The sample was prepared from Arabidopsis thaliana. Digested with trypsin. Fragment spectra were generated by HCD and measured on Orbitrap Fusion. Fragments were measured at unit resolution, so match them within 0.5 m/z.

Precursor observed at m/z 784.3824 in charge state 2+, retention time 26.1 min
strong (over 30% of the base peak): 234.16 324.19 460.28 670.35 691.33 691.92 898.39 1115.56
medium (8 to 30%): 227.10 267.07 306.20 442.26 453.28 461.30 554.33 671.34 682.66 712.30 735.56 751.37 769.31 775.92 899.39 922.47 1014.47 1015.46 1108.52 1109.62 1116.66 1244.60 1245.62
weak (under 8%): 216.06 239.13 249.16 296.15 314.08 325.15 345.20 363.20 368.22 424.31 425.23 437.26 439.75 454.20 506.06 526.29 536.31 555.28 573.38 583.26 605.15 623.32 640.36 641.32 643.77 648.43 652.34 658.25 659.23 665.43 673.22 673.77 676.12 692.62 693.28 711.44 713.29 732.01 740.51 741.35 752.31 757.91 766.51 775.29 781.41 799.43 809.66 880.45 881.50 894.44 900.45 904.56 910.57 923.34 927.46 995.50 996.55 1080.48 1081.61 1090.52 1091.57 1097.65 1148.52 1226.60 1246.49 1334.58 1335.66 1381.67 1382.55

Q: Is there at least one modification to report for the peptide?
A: No reportable modification.

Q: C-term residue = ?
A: Lysine (K)

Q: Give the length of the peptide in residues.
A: 14 residues.

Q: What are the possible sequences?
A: SVHETSQEPLPESK
Confidence in the match: 99%

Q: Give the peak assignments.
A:
ion	m/z
y_2	234.16
y_3	363.20
y_4	460.28
y_5	573.38
y_6	670.35
y_7	799.43
y_8	927.46
y_9	1014.47
y_10	1115.56
y_11	1244.60
y_12	1381.67
y_12(2+)	691.33
b_3	324.19
b_4	453.28
b_5	554.33
b_6	641.32
b_7	769.31
b_8	898.39
b_9	995.50
b_10	1108.52
b_12	1334.58
y_3-H2O	345.20
y_4-H2O	442.26
y_6-H2O	652.34
y_7-H2O	781.41
y_10-H2O	1097.65
y_11-H2O	1226.60
b_3-H2O	306.20
b_5-H2O	536.31
b_6-H2O	623.32
b_7-H2O	751.37
b_8-H2O	880.45
b_10-H2O	1090.52
a_3	296.15
a_4	425.23
a_5	526.29
b_4+i	454.20
y_4+i	461.30
y_6+i	671.34
b_8+i	899.39
y_9+i	1015.46
b_10+i	1109.62
y_10+i	1116.66
y_11+i	1245.62
b_12+i	1335.66
y_12+i	1382.55

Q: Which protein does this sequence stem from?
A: Eukaryotic translation initiation factor 3 subunit D (TIF3D1, P56820), residues 314 to 327 (shared; other genes: 2).